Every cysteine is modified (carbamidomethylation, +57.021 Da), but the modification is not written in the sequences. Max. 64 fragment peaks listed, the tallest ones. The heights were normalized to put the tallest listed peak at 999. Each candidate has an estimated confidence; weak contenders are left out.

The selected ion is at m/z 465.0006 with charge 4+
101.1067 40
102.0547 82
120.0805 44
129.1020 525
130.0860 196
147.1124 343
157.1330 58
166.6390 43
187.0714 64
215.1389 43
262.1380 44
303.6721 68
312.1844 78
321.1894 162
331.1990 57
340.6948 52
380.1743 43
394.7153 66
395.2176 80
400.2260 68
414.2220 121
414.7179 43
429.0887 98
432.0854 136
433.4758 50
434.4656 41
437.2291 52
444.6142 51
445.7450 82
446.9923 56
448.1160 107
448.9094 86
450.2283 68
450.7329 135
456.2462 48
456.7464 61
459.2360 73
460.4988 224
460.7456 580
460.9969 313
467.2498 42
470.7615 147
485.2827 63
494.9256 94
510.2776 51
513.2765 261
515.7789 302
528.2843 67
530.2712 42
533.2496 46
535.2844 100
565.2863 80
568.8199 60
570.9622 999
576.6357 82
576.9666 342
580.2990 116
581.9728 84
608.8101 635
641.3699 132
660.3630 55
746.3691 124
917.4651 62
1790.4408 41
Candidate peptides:
#1 IRNEKGEIEQERIDK [likely, 65%]
#2 IRNEKGEIEQERLDK [unlikely, 30%]
Fragment assignments, assuming the first: y1 +K = 147.1124, y2 +D = 262.1380, y5 +ERI = 660.3630, y6^2 +Q = 394.7153, y7 +E = 917.4651, y7^2 = 459.2360, y8^2 +I = 515.7789, y9^2 +E = 580.2990, y10^2 +G = 608.8101, y11^3 +K = 448.9094, y14^3 +RNE = 581.9728, b4 = 513.2765, b5 +K = 641.3699, b5^2 = 321.1894, b7^2 +GE = 414.2220, b8^2 +I = 470.7615, b9^2 +E = 535.2844, b12^3 +QER = 494.9256, b14^3 +ID = 570.9622, y1-18 = 129.1020, y1-17 = 130.0860, y7-18^2 = 450.2283, b5-18^2 = 312.1844, b6-18^2 = 340.6948, a4 = 485.2827, prec-18^4 = 460.4988, prec-17^4 = 460.7456, internal-GE = 187.0714, internal-RNEK = 528.2843, immonium K = 101.1067, immonium E = 102.0547, prec-17^4 M+1 = 460.9969

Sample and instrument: Sample origin: Homo sapiens. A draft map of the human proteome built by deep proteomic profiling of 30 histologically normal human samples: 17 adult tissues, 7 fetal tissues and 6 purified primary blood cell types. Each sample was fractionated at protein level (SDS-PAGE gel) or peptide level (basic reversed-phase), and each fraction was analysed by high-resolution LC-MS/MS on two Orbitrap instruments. Experimental condition: clinical group: histologically normal; time: fetal; material: brain; extract: SDS-PAGE gel protein fractionation; method: gel fractionation, LTQ Orbitrap Velos; fraction: 04. Proteolysis was carried out with trypsin. Fragmentation was carried out by HCD.